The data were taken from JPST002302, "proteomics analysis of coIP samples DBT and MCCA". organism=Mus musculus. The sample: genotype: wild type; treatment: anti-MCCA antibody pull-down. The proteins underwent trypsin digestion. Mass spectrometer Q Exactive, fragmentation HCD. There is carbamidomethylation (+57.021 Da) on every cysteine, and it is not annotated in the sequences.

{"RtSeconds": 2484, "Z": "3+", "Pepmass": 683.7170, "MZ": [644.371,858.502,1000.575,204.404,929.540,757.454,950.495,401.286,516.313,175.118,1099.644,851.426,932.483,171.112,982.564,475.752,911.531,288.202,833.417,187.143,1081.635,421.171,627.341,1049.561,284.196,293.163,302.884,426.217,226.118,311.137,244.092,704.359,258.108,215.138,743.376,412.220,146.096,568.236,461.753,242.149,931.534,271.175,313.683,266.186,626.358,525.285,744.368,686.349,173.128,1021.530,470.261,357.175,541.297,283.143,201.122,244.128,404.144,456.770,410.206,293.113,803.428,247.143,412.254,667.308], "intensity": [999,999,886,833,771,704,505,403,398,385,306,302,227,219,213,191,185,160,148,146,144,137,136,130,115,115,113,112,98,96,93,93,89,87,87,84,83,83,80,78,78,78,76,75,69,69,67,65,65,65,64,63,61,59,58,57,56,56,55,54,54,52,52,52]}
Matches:
#1 [+42.0106]-LKQEYFVVAATLQDIIR [75%]
#2 LK[+42.0106]QEYFVVAATLQDIIR [20%]
Same sequence; the site is what is uncertain.
Observed mass: 2048.129 Da
Interpreted peaks (best match): int(VA) = 171.112, y1 = 175.118, int(TL-CO) = 187.143, int(TL) = 215.138, int(AAT-H2O) = 226.118, int(LQ) = 242.149, int(QD) = 244.092, int(AAT) = 244.128, int(FV) = 247.143, int(QE) = 258.108, b2-H2O = 266.186, y2-NH3 = 271.175, int(YF-CO) = 283.143, b2 = 284.196, y2 = 288.202, int(EY) = 293.113, int(YF) = 311.137, y5-H2O^2 = 313.683, int(LQD) = 357.175, y3 = 401.286, int(YFV) = 410.206, b3 = 412.254, int(QEY) = 421.171, b6^2 = 426.217, int(LQDI) = 470.261, b7^2 = 475.752, y4 = 516.313, b8^2 = 525.285, b4 = 541.297, int(QEYF) = 568.236, y5-H2O = 626.358, y5-NH3 = 627.341, y5 = 644.371, b5-H2O = 686.349, b5 = 704.359, y6 = 757.454, b6-H2O = 833.417, b6 = 851.426, y7 = 858.502, y8-H2O = 911.531, y8 = 929.540, b7-H2O = 932.483, b7 = 950.495, y9-H2O = 982.564, y9 = 1000.575, b8 = 1049.561, y10-H2O = 1081.635, y10 = 1099.644